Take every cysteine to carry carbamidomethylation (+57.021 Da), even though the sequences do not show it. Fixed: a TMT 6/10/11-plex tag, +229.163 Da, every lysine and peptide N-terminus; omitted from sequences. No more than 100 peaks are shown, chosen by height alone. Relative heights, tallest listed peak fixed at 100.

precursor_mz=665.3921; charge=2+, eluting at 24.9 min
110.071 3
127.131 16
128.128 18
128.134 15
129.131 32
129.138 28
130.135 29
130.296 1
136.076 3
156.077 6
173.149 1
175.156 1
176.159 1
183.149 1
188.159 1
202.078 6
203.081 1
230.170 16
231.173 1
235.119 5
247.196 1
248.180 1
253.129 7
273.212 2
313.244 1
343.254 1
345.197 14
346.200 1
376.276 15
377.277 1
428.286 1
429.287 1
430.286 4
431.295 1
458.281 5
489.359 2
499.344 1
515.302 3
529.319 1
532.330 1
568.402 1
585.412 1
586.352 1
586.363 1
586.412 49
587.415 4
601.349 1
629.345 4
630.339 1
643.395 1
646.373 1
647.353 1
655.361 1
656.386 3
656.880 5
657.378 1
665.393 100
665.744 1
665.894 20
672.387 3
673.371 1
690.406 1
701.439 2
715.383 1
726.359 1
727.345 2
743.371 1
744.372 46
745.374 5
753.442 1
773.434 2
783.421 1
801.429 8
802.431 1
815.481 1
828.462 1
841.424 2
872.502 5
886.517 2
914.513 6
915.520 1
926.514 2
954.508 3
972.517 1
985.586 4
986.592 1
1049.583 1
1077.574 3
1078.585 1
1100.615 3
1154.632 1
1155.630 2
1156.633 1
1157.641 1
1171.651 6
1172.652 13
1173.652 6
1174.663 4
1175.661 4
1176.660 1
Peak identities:
m/z 376.276: y1
m/z 489.359: y2
m/z 586.412: y3
m/z 701.439: y4
m/z 815.481: y5
m/z 872.502: y6
m/z 985.586: y7
m/z 345.197: b1
m/z 458.281: b2
m/z 515.302: b3
m/z 629.345: b4
m/z 744.372: b5
m/z 841.424: b6
m/z 954.508: b7
m/z 568.402: y3-H2O
m/z 726.359: b5-H2O
m/z 727.345: b5-NH3
m/z 430.286: a2
m/z 601.349: a4
m/z 926.514: a7
m/z 656.386: precursor-H2O(2+)
m/z 656.880: precursor-NH3(2+)
m/z 665.393: precursor(2+)
m/z 230.170: whole tag
m/z 127.131: reporter
m/z 128.128: reporter
m/z 128.134: reporter
m/z 129.131: reporter
m/z 129.138: reporter
m/z 130.135: reporter
m/z 231.173: whole tag M+1
m/z 346.200: b1 M+1
m/z 377.277: y1 M+1
m/z 587.415: y3 M+1
m/z 657.378: precursor-NH3(2+) M+1
m/z 665.894: precursor(2+) M+1
m/z 745.374: b5 M+1
m/z 986.592: y7 M+1
Interpretation: DIGNDPIK
Confidence: almost certain, 99%
Modifications: only the fixed ones
Share of listed intensity explained: 79%
Bonds covered: 7 of 7
Residues whose order the peaks leave open: none

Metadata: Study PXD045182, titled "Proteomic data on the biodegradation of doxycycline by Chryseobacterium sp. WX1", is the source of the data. The analysed material came from Chryseobacterium sp. P567. The sample: strain: WX1; material: cells; time: 24 h; medium: doxycycline degradation medium. The peptides come from proteins digested with trypsin. Spectra from Orbitrap Exploris 480, fragmentation method HCD.